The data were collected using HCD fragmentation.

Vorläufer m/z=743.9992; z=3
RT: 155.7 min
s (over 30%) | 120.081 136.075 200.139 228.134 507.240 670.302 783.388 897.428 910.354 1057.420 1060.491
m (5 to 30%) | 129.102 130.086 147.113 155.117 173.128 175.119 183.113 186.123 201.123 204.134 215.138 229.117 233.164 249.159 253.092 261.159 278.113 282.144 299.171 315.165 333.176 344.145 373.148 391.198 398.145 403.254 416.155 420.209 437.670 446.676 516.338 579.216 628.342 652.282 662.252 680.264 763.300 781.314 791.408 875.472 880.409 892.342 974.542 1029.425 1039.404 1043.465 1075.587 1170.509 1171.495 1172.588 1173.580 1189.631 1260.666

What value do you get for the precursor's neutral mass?
2228.976 Da, from (m/z − 1.00728) × 3.

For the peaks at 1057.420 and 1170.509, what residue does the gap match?
They sit 113.089 apart, and that matches leucine or isoleucine (L/I) (residue mass 113.084).

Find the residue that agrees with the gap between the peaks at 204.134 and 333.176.
The residue matching the gap of 129.042 is glutamate (E), residue mass 129.043.

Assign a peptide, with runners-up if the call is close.
HDYYTTEFLYNLYSSEGK (99%)

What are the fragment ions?
  120.081 F immonium
  129.102 y1-H2O
  130.086 y1-NH3
  136.075 Y immonium
  147.113 y1
  186.123 y2-H2O
  200.139 int. NL-CO
  204.134 y2
  228.134 int. NL
  233.164 int. FL-CO
  253.092 b2
  261.159 int. FL
  278.113 int. YN
  315.165 y3-H2O
  333.176 y3
  391.198 int. LYN
  398.145 b3-H2O
  416.155 b3
  420.209 y4
  446.676 b7-H2O^2+
  507.240 y5
  579.216 b4
  662.252 b5-H2O
  670.302 y6
  680.264 b5
  763.300 b6-H2O
  781.314 b6
  783.388 y7
  880.409 y8-NH3
  892.342 b7-H2O
  897.428 y8
  910.354 b7
  1029.425 a8
  1039.404 b8-H2O
  1043.465 y9-NH3
  1057.420 b8
  1060.491 y9
  1170.509 b9
  1173.580 y10

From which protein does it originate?
ATP-dependent 6-phosphofructokinase, liver type (PFKL, P17858), residues 631 to 648.

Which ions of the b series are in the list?
b2, b3, b4, b5, b6, b7, b8 and b9.

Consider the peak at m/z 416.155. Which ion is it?
The ion b3 gives the peak at m/z 416.155; it corresponds to the first 3 residues (HDY), charge 1+.

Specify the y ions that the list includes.
y1, y2, y3, y4, y5, y6, y7, y8, y9 and y10.